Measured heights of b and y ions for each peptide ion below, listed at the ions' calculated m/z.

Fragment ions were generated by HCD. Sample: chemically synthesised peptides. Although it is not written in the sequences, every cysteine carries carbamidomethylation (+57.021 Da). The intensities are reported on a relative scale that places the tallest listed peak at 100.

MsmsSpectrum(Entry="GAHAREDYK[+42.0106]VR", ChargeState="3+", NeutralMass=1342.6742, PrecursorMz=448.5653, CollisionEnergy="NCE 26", mass_to_charge=[129.07,175.12,247.14,266.12,274.19,369.17,444.29,504.27,535.75,539.79,607.36,608.32], rel=[4,8,2,10,4,15,8,8,4,100,21,75], ann=["b(2)","y(1)","b(5)^2+","b(3)","y(2)","b(7)^2+","y(3)","y(7)^2+","b(9)^2+","y(8)^2+","y(4)","y(9)^2+"])

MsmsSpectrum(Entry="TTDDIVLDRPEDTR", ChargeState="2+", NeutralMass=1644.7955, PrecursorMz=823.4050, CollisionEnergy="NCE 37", mass_to_charge=[175.12,203.10,276.17,318.13,391.19,433.16,546.24,607.33,617.29,645.31,664.84,773.39,1029.52,1255.62,1370.64], rel=[8,5,100,2,3,13,3,9,8,2,5,3,2,3,25], ann=["y(1)","b(2)","y(2)","b(3)","y(3)","b(4)","b(5)","y(10)^2+","y(5)","b(6)","y(11)^2+","y(6)","b(9)","b(11)","b(12)"])

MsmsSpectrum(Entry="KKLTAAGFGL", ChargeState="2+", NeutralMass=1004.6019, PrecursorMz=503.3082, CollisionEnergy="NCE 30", mass_to_charge=[132.10,189.12,257.20,335.72,336.19,370.28,393.21,409.25,437.76,464.25,471.33,535.29,542.37,613.40,636.34,670.42,749.42,817.49,874.51,877.51], rel=[37,100,8,2,13,12,5,10,13,7,7,5,9,22,3,32,2,62,37,6], ann=["y(1)","y(2)","b(2)","b(7)^2+","y(3)","b(3)","y(4)","b(8)^2+","b(9)^2+","y(5)","b(4)","y(6)","b(5)","b(6)","y(7)","b(7)","y(8)","b(8)","b(9)","y(9)"])

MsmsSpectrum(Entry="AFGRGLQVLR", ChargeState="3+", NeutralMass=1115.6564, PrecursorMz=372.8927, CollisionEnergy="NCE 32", mass_to_charge=[175.12,219.11,288.20,387.27,421.27,449.78,515.33,523.32,602.34,628.41,685.44], rel=[44,3,12,20,2,100,14,60,3,4,17], ann=["y(1)","b(2)","y(2)","y(3)","y(7)^2+","y(8)^2+","y(4)","y(9)^2+","b(6)","y(5)","y(6)"])

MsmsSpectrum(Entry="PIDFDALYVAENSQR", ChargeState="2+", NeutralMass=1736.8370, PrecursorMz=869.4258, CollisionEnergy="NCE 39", mass_to_charge=[175.12,211.14,303.18,326.17,390.21,504.25,588.27,659.30,704.33,803.40,966.46,1079.55,1150.59,1265.61,1412.68,1527.71], rel=[23,45,11,100,10,34,16,8,27,32,53,35,46,27,8,24], ann=["y(1)","b(2)","y(2)","b(3)","y(3)","y(4)","b(5)","b(6)","y(6)","y(7)","y(8)","y(9)","y(10)","y(11)","y(12)","y(13)"])

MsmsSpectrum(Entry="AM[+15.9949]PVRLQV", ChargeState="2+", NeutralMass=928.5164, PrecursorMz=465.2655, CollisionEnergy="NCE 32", mass_to_charge=[219.08,356.23,515.33,614.40,711.45], rel=[7,7,3,4,100], ann=["b(2)","y(6)^2+","y(4)","y(5)","y(6)"])

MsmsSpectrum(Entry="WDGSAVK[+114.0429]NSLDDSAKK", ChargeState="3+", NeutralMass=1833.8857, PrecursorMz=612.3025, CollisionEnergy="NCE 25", mass_to_charge=[147.11,275.21,302.11,346.24,359.14,388.71,432.23,433.28,446.17,489.25,517.20,548.30,610.32,616.27,659.85,663.33,695.37,738.89,767.40,776.41,824.91,844.90,858.41,863.45,977.49,1219.63], rel=[6,2,17,1,2,1,3,5,2,4,2,7,13,3,10,22,13,12,100,12,68,4,1,11,12,4], ann=["y(1)","y(2)","b(2)","y(3)","b(3)","y(7)^2+","y(8)^2+","y(4)","b(4)","y(9)^2+","b(5)","y(5)","y(10)^2+","b(6)","y(11)^2+","y(6)","y(12)^2+","y(13)^2+","y(14)^2+","y(7)","y(15)^2+","b(15)^2+","b(7)","y(8)","y(9)","y(10)"])